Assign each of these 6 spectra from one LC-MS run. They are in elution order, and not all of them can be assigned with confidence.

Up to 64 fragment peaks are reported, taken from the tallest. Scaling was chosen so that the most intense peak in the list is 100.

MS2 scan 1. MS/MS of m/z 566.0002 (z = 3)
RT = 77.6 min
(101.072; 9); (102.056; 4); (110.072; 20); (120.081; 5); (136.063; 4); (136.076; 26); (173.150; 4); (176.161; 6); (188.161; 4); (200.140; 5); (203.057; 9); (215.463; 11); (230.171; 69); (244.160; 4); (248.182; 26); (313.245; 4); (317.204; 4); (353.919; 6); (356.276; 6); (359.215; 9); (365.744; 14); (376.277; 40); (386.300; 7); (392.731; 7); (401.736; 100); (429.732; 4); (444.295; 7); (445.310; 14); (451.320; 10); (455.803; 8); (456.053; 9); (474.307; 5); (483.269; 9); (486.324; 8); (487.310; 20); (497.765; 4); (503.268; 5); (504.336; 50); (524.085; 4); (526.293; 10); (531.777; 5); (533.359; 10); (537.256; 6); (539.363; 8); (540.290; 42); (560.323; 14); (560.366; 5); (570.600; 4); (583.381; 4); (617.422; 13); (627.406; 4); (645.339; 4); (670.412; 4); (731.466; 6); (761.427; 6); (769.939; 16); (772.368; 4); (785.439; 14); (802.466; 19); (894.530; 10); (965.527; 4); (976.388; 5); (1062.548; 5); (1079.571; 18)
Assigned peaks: 376.277: y1 +K[+229.1629] | 504.336: y2 +Q | 617.422: y3 +I | 731.466: y4 +N | 894.530: y5 +Y | 802.466: b5 | 401.736: b5^2+ | 965.527: b6 +Y | 483.269: b6^2+ | 1079.571: b7 +N | 540.290: b7^2+ | 486.324: y2-18 | 583.381: b3-17 | 670.412: b4-17 | 785.439: b5-17 | 392.731: b5-18^2+ | 1062.548: b7-17 | 531.777: b7-17^2+ | 560.323: parent-17^3+ | 101.072: imm(Q) | 136.076: imm(Y) | 230.171: tag ion
Hits:
  [+229.1629]-RTLSDYNIQK[+229.1629] | very strong
Stretches of unproven order: R1-D5

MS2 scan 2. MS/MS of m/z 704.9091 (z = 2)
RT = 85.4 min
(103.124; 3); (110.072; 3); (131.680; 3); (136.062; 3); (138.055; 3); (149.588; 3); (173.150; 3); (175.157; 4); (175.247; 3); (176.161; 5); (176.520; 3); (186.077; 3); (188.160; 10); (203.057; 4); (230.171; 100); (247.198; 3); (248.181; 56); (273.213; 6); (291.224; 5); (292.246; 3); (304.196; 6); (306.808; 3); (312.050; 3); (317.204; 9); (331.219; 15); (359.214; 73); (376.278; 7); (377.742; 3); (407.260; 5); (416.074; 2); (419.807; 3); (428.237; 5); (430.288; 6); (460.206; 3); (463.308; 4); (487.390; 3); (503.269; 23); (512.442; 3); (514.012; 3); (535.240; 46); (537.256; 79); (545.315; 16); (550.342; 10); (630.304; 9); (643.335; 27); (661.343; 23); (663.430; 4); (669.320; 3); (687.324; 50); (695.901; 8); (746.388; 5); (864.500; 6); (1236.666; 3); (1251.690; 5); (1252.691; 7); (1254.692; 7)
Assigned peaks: 376.278: y1 +K[+229.1629] | 463.308: y2 +S | 550.342: y3 +S | 663.430: y4 +I | 864.500: y6 +SN | 317.204: b1 +[+229.1629]-S | 430.288: b2 +I | 545.315: b3 +D | 746.388: b5 +SN | 695.901: parent-18^2+ | 230.171: tag ion
Hits:
  [+229.1629]-SIDSNISSK[+229.1629] | strong
From protein: Neuron navigator 2 (NAV2, Q8IVL1); Stretches of unproven order: S4-N5

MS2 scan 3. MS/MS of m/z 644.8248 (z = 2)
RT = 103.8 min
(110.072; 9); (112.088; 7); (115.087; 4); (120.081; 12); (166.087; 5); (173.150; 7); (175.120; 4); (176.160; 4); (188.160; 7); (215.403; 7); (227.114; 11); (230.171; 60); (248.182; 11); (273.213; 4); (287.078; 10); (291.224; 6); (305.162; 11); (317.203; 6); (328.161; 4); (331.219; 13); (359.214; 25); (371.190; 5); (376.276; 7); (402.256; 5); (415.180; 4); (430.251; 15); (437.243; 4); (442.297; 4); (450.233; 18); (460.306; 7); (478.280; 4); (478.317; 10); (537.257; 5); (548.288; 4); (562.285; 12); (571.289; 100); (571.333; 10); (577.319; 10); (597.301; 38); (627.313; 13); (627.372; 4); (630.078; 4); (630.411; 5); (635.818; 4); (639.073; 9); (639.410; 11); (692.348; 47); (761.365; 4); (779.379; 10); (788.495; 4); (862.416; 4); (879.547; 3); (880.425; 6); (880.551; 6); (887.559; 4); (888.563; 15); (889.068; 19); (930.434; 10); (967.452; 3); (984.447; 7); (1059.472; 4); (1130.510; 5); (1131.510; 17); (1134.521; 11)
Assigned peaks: 166.087: y1 +F | 597.301: y5 | 930.434: y8 +AFD | 359.214: b1 +[+229.1629]-E | 430.251: b2 +A | 577.319: b3 +F | 692.348: b4 +D | 779.379: b5 +S | 880.425: b6 +T | 967.452: b7 +S | 562.285: b8^2+ +R | 305.162: y2-17 | 761.365: b5-18 | 862.416: b6-18 | 331.219: a1 | 402.256: a2 | 635.818: parent-18^2+ | 112.088: imm(R-17) | 120.081: imm(F) | 230.171: tag ion
Hits:
  [+229.1629]-EAFDSTSRF | very strong
From protein: 3-hydroxy-3-methylglutaryl-coenzyme A reductase (HMGCR, P04035); Stretches of unproven order: none

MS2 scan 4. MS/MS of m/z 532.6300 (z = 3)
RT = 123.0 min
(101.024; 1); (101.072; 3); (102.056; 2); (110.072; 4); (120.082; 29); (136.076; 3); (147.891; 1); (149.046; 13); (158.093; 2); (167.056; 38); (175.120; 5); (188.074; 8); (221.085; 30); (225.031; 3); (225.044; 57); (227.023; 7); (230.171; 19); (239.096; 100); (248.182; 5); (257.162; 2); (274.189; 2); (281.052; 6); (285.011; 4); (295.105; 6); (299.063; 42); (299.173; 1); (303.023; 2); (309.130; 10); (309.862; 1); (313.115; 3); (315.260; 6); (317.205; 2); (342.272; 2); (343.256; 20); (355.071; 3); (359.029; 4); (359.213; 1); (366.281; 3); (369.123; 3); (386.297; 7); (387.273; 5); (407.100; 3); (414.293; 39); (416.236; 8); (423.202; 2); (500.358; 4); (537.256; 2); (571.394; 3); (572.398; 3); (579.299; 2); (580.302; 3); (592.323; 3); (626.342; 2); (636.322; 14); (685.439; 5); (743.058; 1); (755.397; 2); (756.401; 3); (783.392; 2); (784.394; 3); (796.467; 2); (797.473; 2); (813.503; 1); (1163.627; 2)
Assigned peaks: 175.120: y1 +R | 274.189: y2 +V | 387.273: y3 +I | 500.358: y4 +L | 571.394: y5 +A | 685.439: y6 +N | 813.503: y7 +Q | 416.236: b2 +[+229.1629]-GE | 579.299: b3 +Y | 636.322: b4 +G | 783.392: b5 +F | 158.093: y1-17 | 257.162: y2-17 | 796.467: y7-17 | 1163.627: y10-17 | 755.397: a5 | 101.072: imm(Q) | 102.056: imm(E) | 120.082: imm(F) | 136.076: imm(Y) | 230.171: tag ion
Hits:
  [+229.1629]-GEYGFQNALIVR | very strong
From protein: Albumin (ALB, P02769); Stretches of unproven order: G1-E2

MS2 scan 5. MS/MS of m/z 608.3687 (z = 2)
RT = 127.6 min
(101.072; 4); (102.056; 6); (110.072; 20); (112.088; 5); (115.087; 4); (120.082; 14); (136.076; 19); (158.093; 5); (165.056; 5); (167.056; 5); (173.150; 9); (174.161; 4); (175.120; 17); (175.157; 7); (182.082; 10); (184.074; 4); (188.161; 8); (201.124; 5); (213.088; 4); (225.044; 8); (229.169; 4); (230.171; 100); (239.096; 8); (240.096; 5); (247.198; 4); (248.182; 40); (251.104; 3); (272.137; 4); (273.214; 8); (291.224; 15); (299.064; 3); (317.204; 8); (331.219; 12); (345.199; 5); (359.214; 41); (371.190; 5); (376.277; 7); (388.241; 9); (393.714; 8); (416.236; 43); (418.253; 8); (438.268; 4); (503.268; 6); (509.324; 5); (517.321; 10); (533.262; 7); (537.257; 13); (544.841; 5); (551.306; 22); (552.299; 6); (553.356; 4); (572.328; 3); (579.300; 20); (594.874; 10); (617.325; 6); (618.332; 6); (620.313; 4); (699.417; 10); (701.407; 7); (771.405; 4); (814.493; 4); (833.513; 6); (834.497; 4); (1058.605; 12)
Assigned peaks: 175.120: y1 +R | 699.417: y6 | 317.204: b1 +[+229.1629]-S | 418.253: b2 +T | 517.321: b3 +V | 701.407: b5 +PS | 814.493: b6 +I | 158.093: y1-17 | 272.137: y2-17 | 112.088: imm(R-17) | 230.171: tag ion
Hits:
  [+229.1629]-STVPSILNR | moderate

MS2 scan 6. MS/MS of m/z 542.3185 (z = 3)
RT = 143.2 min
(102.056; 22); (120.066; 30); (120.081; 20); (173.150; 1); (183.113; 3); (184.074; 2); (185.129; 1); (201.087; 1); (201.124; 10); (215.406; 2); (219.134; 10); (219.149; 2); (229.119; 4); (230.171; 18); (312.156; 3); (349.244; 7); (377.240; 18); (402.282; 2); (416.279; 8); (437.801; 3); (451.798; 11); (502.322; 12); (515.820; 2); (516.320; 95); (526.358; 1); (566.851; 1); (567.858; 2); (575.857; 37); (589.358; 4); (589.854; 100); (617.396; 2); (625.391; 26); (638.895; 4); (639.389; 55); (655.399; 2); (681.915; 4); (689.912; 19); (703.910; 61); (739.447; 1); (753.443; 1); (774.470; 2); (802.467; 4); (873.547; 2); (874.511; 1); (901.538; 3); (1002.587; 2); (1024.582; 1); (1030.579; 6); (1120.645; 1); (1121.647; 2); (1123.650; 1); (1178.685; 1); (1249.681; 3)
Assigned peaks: 120.066: y1 +T | 219.134: y2 +V | 377.240: b1 +[+229.1629]-F | 416.279: b3^2+ +PK[+229.1629] | 451.798: b4^2+ +A | 516.320: b5^2+ +E | 589.854: b6^2+ +F | 639.389: b7^2+ +V | 703.910: b8^2+ +E | 753.443: b9^2+ +V | 102.056: y1-18 | 201.124: y2-18 | 349.244: a1 | 201.087: internal AE | 229.119: internal VE | 526.358: internal PK[+229.1629]A | 655.399: internal PK[+229.1629]AE | 802.467: internal PK[+229.1629]AEF | 901.538: internal PK[+229.1629]AEFV | 120.081: imm(F) | 230.171: tag ion
Hits:
  [+229.1629]-FPK[+229.1629]AEFVEVT | very strong
From protein: Albumin (ALB, P02769); Stretches of unproven order: P2-K3

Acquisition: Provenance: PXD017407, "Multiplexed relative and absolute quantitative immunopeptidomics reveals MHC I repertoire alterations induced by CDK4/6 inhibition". Organism(s): Homo sapiens. The sample: strain: SK-MEL-28; material: cultured cells; extract: MHC class I immunoprecipitated peptides. The digestion used trypsin. Acquisition details: instrument Q Exactive HF, fragmentation HCD.